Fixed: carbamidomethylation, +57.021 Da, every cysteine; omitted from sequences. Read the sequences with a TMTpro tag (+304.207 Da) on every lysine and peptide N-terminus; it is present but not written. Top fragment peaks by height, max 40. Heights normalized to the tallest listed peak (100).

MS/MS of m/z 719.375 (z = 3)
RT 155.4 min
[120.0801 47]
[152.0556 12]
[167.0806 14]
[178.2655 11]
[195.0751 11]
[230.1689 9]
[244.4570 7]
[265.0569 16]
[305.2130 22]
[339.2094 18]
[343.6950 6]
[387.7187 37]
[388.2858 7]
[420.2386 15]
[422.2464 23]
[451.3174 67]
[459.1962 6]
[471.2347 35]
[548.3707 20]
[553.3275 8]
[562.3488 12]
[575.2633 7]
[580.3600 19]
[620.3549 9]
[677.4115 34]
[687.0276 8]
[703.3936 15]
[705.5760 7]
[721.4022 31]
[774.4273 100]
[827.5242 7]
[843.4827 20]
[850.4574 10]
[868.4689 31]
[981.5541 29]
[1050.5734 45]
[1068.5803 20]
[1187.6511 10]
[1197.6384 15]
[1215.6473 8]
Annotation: y1 at 451.3174, y2 at 580.3600, y3 at 677.4115, y3^2+ at 339.2094, y5^2+ at 471.2347, b1 at 420.2386, b3 at 620.3549, b4 at 721.4022, b5 at 868.4689, b6 at 981.5541, b7 at 1068.5803, b8 at 1215.6473, y2-H2O at 562.3488, y5-H3PO4 at 843.4827, y5-H3PO4^2+ at 422.2464, b4-H2O at 703.3936, b5-H2O at 850.4574, b7-H2O at 1050.5734, b8-H2O at 1197.6384, a8 at 1187.6511, int(PS[Phospho]) at 265.0569, F immonium at 120.0801, intact tag at 305.2130
Peptide: DLSTFLSFPS[Phospho]PEK (prob. 0.99)
Mods: phosphorylation on S10; Formula: C84[13C]14H153N16[15N]4O31P; Monoisotopic mass: 2155.1099 Da; Intensity explained: 67%; Cleavages seen: 10 of 12; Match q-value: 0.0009; Precursor neutral mass: 2155.103 Da; Residues whose order the peaks leave open: L2-S3, P9-S10

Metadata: Recorded for this sample: fraction: 1. The peptides result from digestion with trypsin. Fragmentation: HCD.